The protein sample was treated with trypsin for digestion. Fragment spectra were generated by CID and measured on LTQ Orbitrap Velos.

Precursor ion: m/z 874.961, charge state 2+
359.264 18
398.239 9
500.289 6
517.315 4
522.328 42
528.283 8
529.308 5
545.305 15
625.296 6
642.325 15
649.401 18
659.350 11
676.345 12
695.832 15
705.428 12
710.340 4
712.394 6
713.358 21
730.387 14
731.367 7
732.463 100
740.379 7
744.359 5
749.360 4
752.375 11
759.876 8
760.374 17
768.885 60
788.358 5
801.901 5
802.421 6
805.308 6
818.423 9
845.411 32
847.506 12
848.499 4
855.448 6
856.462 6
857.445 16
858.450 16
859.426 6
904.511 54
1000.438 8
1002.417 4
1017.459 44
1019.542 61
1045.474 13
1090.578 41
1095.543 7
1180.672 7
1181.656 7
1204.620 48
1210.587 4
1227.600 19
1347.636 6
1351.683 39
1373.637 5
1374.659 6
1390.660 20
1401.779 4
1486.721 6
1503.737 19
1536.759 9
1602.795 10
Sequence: LVGQFNADGDPIYIVK - confident, 99%
PTMs: none; Monoisotopic mass: 1747.9145 Da; Matched intensity: 78%; Bond coverage: 13 of 15; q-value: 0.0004; Observed mass: 1747.907 Da; Order taken from the database: G9-D10, P11-I12
Ions assigned:
ion	m/z
y3	359.26
b4	398.24
a5	517.32
y4	522.33
b5-NH3	528.28
b5	545.31
b6-NH3	642.33
b6	659.35
y12 2+	676.35
b7-NH3	713.36
b7	730.39
y13-H2O 2+	731.37
y6	732.46
y13 2+	740.38
y14-H2O 2+	759.88
y14-NH3 2+	760.37
y14 2+	768.89
y15 2+	818.42
b8	845.41
y8	904.51
b10-NH3	1000.44
b10	1017.46
y9	1019.54
y10	1090.58
y11	1204.62
b12-NH3	1210.59
b12	1227.60
y12	1351.68
b13-NH3	1373.64
b13	1390.66
b14-NH3	1486.72
b14	1503.74
y14	1536.76
b15	1602.80